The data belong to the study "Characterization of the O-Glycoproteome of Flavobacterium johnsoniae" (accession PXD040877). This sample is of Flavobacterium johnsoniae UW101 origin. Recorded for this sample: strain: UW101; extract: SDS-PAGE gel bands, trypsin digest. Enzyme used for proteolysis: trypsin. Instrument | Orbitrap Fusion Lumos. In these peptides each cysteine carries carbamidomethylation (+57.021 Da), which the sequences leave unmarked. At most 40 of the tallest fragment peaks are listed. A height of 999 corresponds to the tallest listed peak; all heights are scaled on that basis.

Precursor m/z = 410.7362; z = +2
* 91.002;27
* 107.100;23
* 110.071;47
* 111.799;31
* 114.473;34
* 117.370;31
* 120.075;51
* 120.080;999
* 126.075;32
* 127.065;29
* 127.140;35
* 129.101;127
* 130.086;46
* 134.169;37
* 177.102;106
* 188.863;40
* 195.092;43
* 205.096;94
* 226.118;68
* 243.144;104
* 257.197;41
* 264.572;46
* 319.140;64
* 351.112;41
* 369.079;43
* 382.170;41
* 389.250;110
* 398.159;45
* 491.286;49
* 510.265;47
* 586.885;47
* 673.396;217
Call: FGNINKK
ID confidence: more likely than not, 80%
Other contenders: -
Neutral mass: 819.458 Da
Peak annotations: 120.08 [imm F], 673.40 [y6], 129.10 [y1-H2O], 389.25 [y3], 177.10 [a2], 243.14 [internal NK], 205.10 [b2], 319.14 [b3], 130.09 [y1-NH3], 257.20 [y2-H2O]